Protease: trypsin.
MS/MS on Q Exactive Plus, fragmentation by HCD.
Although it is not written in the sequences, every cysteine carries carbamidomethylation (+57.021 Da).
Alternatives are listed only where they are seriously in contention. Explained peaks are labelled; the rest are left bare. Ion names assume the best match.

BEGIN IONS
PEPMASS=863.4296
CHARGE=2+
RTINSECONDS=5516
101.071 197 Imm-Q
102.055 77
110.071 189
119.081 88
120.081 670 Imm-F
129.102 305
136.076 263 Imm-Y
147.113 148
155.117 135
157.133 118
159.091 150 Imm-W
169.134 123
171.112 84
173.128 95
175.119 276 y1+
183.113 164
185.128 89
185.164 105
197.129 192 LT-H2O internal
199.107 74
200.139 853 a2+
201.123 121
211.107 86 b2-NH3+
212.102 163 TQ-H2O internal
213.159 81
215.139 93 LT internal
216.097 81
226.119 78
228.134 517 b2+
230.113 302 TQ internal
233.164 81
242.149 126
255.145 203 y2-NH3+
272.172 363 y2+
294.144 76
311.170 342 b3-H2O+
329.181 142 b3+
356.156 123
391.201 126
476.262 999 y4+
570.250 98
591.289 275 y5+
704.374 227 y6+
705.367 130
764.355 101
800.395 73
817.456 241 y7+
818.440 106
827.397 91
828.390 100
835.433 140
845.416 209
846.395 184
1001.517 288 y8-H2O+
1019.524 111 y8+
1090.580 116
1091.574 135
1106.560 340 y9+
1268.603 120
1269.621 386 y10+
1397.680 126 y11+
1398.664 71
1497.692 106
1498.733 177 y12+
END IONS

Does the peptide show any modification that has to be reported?
Yes. Reportable: oxidation on W7.

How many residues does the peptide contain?
The peptide is 14 residues long.

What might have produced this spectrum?
NLTQYSW(+15.99)LLDGFPR, probable, 90%